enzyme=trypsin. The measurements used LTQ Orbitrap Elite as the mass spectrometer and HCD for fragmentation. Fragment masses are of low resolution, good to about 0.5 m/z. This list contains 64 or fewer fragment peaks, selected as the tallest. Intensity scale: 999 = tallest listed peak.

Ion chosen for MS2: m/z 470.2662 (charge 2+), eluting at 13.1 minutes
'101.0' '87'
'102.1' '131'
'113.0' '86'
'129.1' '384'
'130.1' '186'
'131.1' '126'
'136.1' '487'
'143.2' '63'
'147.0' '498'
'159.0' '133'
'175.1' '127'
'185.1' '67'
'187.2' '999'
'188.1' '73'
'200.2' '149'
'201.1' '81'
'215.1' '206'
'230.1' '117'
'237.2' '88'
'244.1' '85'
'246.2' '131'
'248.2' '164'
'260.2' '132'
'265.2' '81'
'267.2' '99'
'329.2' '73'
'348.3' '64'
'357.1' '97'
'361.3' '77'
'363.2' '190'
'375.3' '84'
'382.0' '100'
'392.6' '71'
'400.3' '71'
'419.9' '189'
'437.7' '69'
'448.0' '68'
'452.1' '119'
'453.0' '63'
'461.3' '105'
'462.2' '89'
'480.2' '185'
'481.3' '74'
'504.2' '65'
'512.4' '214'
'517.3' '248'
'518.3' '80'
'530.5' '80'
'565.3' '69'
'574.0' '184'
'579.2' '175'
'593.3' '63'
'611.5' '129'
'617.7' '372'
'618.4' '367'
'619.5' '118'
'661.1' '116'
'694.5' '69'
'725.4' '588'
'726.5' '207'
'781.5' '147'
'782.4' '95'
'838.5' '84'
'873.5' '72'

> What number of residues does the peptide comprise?
8 residues.

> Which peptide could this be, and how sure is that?
TLNVHEVK
Confidence: 99%

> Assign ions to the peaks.
129.1	y1-H2O
147.0	y1
187.2	a2
215.1	b2
246.2	y2
329.2	b3
363.2	y6^2+
375.3	y3
400.3	a4
419.9	y7^2+
461.3	precursor-H2O^2+
512.4	y4
565.3	b5
593.3	y5-H2O
611.5	y5
694.5	b6
725.4	y6
726.5	y6 13C
838.5	y7